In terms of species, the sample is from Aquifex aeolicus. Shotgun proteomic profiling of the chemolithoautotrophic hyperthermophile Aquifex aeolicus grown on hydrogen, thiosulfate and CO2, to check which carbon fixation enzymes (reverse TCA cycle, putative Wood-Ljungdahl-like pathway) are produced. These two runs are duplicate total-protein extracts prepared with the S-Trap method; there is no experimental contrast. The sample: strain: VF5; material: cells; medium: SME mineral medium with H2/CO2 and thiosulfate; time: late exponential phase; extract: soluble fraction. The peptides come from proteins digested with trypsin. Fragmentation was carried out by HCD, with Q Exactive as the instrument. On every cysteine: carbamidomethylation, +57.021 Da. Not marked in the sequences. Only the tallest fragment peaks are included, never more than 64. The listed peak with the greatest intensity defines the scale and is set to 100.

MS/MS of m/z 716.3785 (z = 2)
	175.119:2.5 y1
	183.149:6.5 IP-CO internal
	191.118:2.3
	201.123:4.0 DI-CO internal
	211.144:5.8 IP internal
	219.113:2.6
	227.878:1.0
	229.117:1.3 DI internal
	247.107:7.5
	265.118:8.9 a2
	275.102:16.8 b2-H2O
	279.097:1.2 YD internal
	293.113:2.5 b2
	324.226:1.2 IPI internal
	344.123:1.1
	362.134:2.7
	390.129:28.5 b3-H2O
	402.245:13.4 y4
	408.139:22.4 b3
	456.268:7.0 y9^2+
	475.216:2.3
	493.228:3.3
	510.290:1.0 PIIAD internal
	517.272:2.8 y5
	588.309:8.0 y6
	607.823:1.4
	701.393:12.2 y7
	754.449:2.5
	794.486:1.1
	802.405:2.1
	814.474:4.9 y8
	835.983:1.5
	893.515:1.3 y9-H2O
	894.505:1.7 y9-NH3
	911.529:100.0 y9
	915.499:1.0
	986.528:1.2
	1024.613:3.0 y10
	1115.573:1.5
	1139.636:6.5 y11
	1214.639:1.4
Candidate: EYDIPIIADGGIR
Estimated probability: 99%
Monoisotopic mass: 1430.7405 Da; Precursor error: +1.3 ppm; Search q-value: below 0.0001; Species: Aquifex aeolicus; Neutral mass: 1430.742 Da